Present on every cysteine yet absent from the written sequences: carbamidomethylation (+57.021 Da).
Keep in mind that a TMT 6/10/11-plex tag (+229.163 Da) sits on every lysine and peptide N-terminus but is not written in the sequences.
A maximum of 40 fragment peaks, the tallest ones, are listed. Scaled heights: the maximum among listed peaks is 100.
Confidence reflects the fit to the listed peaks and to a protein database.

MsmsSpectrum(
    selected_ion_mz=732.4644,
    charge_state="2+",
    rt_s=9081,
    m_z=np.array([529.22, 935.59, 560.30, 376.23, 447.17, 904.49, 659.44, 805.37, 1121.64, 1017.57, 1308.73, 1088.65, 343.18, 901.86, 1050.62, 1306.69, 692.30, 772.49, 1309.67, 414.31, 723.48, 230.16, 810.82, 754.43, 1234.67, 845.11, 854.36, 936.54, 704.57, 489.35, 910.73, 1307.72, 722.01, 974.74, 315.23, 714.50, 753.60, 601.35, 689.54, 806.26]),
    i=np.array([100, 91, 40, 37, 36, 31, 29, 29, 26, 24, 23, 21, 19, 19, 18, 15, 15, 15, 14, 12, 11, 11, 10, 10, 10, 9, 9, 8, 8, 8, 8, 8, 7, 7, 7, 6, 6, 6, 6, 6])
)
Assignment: LADYLVLAK
Estimated confidence: secure
Modified residues: only the fixed ones; Molecular formula: C64[13C]8H120N12[15N]2O17; Monoisotopic mass: 1462.9165 Da; Matched intensity: 74%; Protein: Long-chain-fatty-acid--CoA ligase ACSBG1 (ACSBG1, Q96GR2); Taxon: Homo sapiens; Precursor neutral mass: 1462.914 Da; Stretches of unproven order: none
Identified fragments: a1 315.23 | b1 343.18 | y1 376.23 | b2 414.31 | y2 447.17 | b3 529.22 | y3 560.30 | y4 659.44 | b4 692.30 | precursor-H2O++ 723.48 | y5 772.49 | b5 805.37 | b5 13C 806.26 | b6 904.49 | y6 935.59 | y6 13C 936.54 | b7 1017.57 | y7 1050.62 | b8 1088.65 | y8 1121.64

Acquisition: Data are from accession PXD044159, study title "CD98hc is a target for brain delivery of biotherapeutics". The sample was prepared from Homo sapiens. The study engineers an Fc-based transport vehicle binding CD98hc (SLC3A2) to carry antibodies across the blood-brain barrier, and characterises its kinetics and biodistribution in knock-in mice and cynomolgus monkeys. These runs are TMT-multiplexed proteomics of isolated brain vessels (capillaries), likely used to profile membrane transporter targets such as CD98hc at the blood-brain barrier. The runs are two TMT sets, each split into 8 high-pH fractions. Proteins were subjected to digestion with trypsin. Mass spectrometer Orbitrap Fusion, fragmentation CID. Fragment m/z values are accurate only to about 0.5.